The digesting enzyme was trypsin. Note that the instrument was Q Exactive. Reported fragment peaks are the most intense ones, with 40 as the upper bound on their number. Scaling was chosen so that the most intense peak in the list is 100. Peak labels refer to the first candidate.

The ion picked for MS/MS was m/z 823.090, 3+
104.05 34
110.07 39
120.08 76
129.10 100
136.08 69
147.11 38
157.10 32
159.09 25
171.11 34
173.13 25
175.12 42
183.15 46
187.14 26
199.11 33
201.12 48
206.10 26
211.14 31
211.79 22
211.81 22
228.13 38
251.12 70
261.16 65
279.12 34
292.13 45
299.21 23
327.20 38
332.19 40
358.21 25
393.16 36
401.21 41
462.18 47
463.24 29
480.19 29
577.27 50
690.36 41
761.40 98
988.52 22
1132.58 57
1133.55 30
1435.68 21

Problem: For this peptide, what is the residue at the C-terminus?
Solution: Lysine, i.e. K.

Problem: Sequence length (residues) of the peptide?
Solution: It has 24 residues.

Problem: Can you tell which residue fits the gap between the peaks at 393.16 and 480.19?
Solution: gap=87.03; residue=serine (S); residue mass=87.03

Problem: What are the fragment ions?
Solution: 104.05 is imm(M) | 120.08 is imm(F) | 129.10 is y1-H2O | 147.11 is y1 | 157.10 is int. GV | 171.11 is int. IG | 173.13 is int. SI-CO | 201.12 is int. SI | 228.13 is int. NI | 251.12 is a2 | 261.16 is y2 | 279.12 is b2 | 327.20 is int. GVIG | 332.19 is y3 | 393.16 is b3 | 462.18 is b4-H2O | 463.24 is y4 | 480.19 is b4 | 577.27 is y5 | 690.36 is y6 | 761.40 is y7 | 988.52 is y9 | 1132.58 is y11 | 1435.68 is y14

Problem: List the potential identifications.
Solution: MFNSIGVIGLGVM(ox)GSNIALNMANK
Match confidence: 0.99

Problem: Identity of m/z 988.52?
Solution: For m/z 988.52, the assignment is y9: the last 9 residues (NIALNMANK), charge 1+.

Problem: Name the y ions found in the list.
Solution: y1, y2, y3, y4, y5, y6, y7, y9, y11 and y14.

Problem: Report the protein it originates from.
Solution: 6-phosphogluconate dehydrogenase, NAD(+)-dependent, decarboxylating (gntZ, P12013), residues 1 to 24.